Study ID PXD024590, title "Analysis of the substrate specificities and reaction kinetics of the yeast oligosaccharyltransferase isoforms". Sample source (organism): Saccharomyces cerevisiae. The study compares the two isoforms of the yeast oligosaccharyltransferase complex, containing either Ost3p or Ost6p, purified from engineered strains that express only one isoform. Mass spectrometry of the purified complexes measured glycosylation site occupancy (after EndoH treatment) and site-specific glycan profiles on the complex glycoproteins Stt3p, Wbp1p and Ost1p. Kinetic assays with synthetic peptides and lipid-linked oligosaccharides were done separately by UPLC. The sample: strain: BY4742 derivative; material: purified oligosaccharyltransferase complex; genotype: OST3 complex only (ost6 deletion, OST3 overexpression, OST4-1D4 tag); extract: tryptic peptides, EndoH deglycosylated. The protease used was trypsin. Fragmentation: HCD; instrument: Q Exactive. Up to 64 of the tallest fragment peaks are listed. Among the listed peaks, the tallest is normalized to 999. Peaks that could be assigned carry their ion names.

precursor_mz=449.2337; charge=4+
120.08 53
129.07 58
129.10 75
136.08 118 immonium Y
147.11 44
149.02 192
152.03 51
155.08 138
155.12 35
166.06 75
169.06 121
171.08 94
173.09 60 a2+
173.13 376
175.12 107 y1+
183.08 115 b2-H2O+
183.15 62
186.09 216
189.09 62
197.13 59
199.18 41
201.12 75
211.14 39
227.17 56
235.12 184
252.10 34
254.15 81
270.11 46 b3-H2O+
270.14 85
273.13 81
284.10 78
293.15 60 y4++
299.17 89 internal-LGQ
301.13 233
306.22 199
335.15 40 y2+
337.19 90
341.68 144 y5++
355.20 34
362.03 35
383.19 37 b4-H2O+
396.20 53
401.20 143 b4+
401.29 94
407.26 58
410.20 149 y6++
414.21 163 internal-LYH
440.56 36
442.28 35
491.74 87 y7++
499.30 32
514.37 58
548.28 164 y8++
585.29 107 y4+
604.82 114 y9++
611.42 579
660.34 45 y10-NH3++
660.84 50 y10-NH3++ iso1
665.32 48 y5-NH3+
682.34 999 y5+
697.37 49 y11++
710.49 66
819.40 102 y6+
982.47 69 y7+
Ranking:
1. EASLGQILYHPHIC[Carbamidomethyl]R | 0.99
Mods: carbamidomethylation on C14
Chemical formula: C79H124N24O22S
Monoisotopic mass: 1792.9043 Da
Mass error: +0.8 ppm
Explained intensity: 43%
Bond coverage: 9 of 14
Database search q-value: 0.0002
Stretches of unproven order: E1-L4, G5-Q6, H12-I13